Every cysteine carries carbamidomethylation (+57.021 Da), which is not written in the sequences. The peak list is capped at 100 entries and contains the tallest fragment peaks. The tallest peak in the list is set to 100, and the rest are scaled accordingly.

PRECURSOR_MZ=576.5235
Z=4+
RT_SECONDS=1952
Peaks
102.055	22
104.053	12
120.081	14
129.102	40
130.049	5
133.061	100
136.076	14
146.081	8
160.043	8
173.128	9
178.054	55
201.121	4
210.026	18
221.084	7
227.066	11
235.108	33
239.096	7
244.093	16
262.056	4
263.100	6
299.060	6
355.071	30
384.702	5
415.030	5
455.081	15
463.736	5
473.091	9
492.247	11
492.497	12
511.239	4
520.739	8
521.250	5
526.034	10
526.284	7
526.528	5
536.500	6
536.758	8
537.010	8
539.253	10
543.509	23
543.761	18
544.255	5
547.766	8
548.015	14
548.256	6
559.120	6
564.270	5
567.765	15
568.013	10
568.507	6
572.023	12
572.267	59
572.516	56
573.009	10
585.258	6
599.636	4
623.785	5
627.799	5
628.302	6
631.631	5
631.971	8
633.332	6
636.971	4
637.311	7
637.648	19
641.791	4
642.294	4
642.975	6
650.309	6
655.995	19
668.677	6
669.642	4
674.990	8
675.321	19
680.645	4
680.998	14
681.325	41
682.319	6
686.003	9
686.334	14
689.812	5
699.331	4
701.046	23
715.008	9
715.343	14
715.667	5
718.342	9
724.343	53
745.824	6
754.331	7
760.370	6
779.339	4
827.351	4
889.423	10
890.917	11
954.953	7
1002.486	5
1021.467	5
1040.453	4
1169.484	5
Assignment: DFKNKYEDEINKRTEMEN (confidence 99%)
Mods: none
Mass error: +4.9 ppm
Intensity explained: 47%
Protein match: Keratin, type II cytoskeletal 8 (KRT8, P05787)
Position in protein: 174-191
Species: Homo sapiens
Observed mass: 2302.065 Da
Peak annotations: y1 at 133.061; y6 at 779.339; y8 at 1021.467; y8++ at 511.239; y11++ at 689.812; y12++ at 754.331; y16+++ at 680.998; y17++++ at 547.766; b2 at 263.100; b5 at 633.332; b8 at 1040.453; b8++ at 520.739; b9++ at 585.258; b10++ at 641.791; b15+++ at 637.648; b16+++ at 681.325; b17+++ at 724.343; y2-H2O at 244.093; y7-H2O at 889.423; y10-NH3++ at 623.785; y12-NH3++ at 745.824; y13-NH3++ at 827.351; y14-H2O++ at 890.917; a2 at 235.108; p-H2O++++ at 572.023; p-NH3++++ at 572.267; imm(E) at 102.055; imm(M) at 104.053; imm(F) at 120.081; imm(Y) at 136.076; y17++++ isotope at 548.015; p-NH3++++ isotope at 572.516; b10++ isotope at 642.294

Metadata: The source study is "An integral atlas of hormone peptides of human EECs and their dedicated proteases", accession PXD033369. Sample species: Homo sapiens. Lysates: urea lysis, methanol/chloroform peptide extraction; supernatants acidified. Reduction/alkylation, Oasis HLB SPE. Nano-LC C18 (Poroshell 50 cm), 95 min gradient, Orbitrap Exploris 480 DDA, stepped HCD. Undigested sample; no protease applied. Note that the instrument was Orbitrap Exploris 480.